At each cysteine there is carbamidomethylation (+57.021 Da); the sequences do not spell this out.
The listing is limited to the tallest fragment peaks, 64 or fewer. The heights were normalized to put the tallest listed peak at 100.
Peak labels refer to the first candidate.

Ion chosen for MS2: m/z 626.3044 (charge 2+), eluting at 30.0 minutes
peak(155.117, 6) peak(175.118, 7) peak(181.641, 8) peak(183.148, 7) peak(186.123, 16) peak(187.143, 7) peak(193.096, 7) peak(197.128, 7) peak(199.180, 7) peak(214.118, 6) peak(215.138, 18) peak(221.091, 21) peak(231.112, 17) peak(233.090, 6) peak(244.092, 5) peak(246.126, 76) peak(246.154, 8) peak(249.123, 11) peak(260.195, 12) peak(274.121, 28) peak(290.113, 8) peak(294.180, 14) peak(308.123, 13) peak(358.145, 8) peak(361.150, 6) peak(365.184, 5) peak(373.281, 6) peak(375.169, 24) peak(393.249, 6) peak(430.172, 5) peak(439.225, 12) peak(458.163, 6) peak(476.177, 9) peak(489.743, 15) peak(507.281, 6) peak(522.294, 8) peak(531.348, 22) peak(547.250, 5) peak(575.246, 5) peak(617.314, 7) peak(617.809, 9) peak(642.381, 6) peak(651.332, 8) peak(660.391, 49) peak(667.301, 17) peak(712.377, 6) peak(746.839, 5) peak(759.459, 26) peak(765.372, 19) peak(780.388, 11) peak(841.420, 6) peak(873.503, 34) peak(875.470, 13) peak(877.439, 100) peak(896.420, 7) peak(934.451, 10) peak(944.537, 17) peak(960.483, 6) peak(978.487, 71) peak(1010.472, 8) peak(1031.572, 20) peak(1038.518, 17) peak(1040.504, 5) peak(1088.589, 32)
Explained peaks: 175.12 y1, 246.15 y2, 667.30 y5, 780.39 y6, 877.44 y7, 439.23 y7++, 978.49 y8, 489.74 y8++, 274.12 b2, 375.17 b3, 960.48 y8-H2O, 246.13 a2
Peptide: CITPLYEEAR
Reliability: 0.99
Close rivals: nothing close
PTMs: only the fixed ones
Monoisotopic mass: 1250.5965 Da
Error: -1.8 ppm
Intensity explained: 39%
Bonds covered: 6 of 9
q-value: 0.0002
Organism: Saccharomyces cerevisiae

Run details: Organism: Saccharomyces cerevisiae. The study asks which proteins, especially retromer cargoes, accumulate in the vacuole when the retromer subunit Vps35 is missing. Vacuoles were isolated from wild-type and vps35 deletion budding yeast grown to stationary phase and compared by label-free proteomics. Vacuole isolation from stationary-phase cells; digestion with the Preomics iST kit; label-free DDA on an Orbitrap Eclipse with FAIMS (-45/-65 V); Proteome Discoverer search against UniProt yeast, 1% FDR. Sample conditions: strain: BY4741; material: isolated vacuoles; genotype: vps35 deletion; time: stationary phase. The proteins underwent trypsin digestion. Recorded with HCD fragmentation (instrument: Orbitrap Eclipse).